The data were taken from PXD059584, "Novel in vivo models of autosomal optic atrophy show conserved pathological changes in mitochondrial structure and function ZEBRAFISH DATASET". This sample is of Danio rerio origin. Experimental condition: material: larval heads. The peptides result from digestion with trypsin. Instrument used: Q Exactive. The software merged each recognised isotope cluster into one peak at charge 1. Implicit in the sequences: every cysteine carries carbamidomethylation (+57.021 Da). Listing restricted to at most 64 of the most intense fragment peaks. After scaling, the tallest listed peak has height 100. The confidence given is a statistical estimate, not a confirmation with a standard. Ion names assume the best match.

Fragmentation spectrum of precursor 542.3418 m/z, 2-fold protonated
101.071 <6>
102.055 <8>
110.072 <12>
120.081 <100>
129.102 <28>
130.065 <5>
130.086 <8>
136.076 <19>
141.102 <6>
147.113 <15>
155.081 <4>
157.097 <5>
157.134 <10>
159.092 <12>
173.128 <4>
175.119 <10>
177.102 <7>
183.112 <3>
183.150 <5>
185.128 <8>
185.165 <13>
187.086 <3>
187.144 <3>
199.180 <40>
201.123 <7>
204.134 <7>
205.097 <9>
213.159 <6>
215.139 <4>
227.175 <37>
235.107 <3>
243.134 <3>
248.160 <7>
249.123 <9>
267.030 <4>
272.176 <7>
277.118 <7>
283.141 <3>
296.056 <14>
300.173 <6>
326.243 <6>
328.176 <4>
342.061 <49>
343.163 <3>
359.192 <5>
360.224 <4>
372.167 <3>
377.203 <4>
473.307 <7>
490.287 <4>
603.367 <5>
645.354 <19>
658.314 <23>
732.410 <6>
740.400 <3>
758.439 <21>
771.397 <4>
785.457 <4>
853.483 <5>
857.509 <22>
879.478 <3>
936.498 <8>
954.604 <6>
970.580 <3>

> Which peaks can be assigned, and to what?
{"y1 +K": 147.113, "y2 +G": 204.134, "y4 +GV": 360.224, "y5 +L": 473.307, "y7 +GD": 645.354, "y8 +I": 758.439, "y9 +V": 857.509, "b2 +IL": 227.175, "b3 +V": 326.243, "y1-H2O": 129.102, "y1-NH3": 130.086, "a2": 199.180, "internal-GDLG": 343.163}

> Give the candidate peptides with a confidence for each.
ILVIGDLGVGK - confident

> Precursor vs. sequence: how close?
m/z calculated: 542.3422. Resulting error: -0.8 ppm.

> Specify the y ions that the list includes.
y1, y2, y4, y5, y7, y8 and y9.

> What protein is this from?
Ras-related protein Rab-38 (rab38a, A0AC58HDY2), residues 13 to 23; number of other genes with the same peptide: 1.

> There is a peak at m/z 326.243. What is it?
The m/z 326.243 peak is b3, meaning the first 3 residues (ILV), charge 1+.